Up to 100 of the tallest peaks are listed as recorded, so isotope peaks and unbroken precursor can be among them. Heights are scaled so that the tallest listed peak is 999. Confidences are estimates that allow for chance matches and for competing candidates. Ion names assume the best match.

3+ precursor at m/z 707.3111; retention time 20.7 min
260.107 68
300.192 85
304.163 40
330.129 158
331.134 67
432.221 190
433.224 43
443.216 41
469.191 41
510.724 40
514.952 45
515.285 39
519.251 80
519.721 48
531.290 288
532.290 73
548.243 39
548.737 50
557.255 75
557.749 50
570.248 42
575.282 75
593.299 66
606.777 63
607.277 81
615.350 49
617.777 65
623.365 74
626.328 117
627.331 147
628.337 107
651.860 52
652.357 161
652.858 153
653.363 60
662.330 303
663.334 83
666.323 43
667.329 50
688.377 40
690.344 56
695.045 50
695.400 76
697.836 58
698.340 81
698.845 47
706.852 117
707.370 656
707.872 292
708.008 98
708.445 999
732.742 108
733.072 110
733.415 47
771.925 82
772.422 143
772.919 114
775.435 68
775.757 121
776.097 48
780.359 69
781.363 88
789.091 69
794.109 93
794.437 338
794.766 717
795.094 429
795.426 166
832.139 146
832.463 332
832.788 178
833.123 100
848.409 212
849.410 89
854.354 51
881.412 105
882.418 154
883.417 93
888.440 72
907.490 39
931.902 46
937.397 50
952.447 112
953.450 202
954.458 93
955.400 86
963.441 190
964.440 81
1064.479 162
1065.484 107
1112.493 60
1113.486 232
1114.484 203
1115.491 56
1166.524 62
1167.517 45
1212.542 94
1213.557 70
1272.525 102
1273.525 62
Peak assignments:
| m/z | ion |
|---|---|
| 304.163 | y2 |
| 432.221 | y3 |
| 433.224 | y3 M+1 |
| 469.191 | b9-H2O²⁺ |
| 519.721 | b10-H2O²⁺ |
| 531.290 | y4 |
| 532.290 | y4 M+1 |
| 570.248 | b11-H2O²⁺ |
| 662.330 | y5 |
| 663.334 | y5 M+1 |
| 848.409 | y6 |
| 849.410 | y6 M+1 |
| 854.354 | b8 |
| 937.397 | b9-H2O |
| 955.400 | b9 |
| 963.441 | y7 |
| 964.440 | y7 M+1 |
| 1064.479 | y8 |
| 1065.484 | y8 M+1 |
| 1272.525 | b12 |
| 1273.525 | b12 M+1 |
Putative peptide: MGEVHEGNTTTDWMVQER, secure, 99%
Modifications: none
Chemical formula: C87H134N26O32S2
Monoisotopic mass: 2118.9099 Da
Mass error: +0.7 ppm
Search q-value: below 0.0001
Organism: Myxococcus xanthus
Measured neutral mass: 2118.911 Da
Order not shown by the fragments: M1-N8, E17-R18

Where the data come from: The sample under study is from Myxococcus xanthus DK 1622. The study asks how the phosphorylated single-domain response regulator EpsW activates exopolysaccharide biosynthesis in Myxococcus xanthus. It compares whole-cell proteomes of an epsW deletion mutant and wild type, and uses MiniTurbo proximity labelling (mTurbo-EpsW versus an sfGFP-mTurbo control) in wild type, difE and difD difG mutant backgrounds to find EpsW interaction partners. The sample: strain: DK1622 background; material: cells. Proteins were proteolysed with trypsin. The instrument was Orbitrap Exploris 480, and the fragmentation method was HCD.